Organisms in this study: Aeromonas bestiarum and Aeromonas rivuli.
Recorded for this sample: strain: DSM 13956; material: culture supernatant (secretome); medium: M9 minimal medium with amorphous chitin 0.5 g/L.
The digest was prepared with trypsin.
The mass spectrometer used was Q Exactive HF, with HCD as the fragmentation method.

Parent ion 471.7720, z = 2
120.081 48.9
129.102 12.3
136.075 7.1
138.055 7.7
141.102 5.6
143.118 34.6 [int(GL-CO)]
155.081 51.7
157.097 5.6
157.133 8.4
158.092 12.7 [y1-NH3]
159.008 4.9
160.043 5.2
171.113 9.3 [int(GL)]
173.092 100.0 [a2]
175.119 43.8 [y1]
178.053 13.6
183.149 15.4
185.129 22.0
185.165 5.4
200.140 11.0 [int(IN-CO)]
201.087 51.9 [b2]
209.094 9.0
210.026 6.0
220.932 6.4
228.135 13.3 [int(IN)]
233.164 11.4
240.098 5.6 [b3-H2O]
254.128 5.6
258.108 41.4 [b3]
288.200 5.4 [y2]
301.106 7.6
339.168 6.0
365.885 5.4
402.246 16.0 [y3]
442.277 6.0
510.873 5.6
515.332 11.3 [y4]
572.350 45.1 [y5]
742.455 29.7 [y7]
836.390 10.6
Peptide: AEGLGINLR, secure
Mods: none | Elemental formula: C40H71N13O13 | Monoisotopic mass: 941.5294 Da | Precursor error: +0.0 ppm | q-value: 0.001